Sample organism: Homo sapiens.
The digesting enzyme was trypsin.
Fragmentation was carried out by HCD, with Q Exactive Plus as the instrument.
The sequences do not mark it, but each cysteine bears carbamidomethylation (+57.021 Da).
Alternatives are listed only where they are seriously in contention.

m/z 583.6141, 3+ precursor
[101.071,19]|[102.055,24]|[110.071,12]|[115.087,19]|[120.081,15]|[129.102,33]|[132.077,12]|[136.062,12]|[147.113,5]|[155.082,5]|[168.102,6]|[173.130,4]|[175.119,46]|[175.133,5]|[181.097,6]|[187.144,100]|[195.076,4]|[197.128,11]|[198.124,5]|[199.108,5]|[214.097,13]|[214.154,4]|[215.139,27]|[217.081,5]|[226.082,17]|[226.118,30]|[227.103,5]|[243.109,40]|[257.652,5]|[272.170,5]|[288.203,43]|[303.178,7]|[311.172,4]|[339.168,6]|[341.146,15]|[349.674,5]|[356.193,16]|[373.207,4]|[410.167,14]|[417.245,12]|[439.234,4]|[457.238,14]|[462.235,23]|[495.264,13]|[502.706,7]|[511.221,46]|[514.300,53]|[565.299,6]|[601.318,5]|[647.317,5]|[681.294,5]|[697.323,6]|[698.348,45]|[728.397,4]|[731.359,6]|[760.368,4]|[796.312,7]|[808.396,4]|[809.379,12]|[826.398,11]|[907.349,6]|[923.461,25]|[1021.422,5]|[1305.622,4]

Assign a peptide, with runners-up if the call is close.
{"TLNQLGTPQDS[+79.9663]PELR": "confident"}

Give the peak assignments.
187.144 -> a2, 514.300 -> y4, 175.119 -> y1, 511.221 -> y8^2, 698.348 -> y6-98, 288.203 -> y2, 243.109 -> NQ internal, 226.118 -> PQ internal, 215.139 -> b2, 923.461 -> y8-98, 102.055 -> immonium E, 462.235 -> y8-98^2, 101.071 -> immonium Q, 356.193 -> LNQ internal, 341.146 -> y5^2, 457.238 -> b4, 417.245 -> y3, 197.128 -> b2-18, 826.398 -> y7-98, 502.706 -> y8-17^2, 796.312 -> y6, 907.349 -> y7-17, 181.097 -> TP-18 internal, 681.294 -> y5, 198.124 -> PQ-28 internal, 257.652 -> y4^2, 227.103 -> PE internal, 349.674 -> y6-98^2, 199.108 -> TP internal, 1021.422 -> y8, 728.397 -> b7, 311.172 -> b3-18, 439.234 -> b4-18

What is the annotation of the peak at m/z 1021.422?
It is y8 at m/z 1021.422: the last 8 residues (PQDSPELR), charge 1+.

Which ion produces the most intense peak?
The peak at m/z 187.144 is assigned to a2, which represents the first 2 residues (TL), charge 1+, minus CO.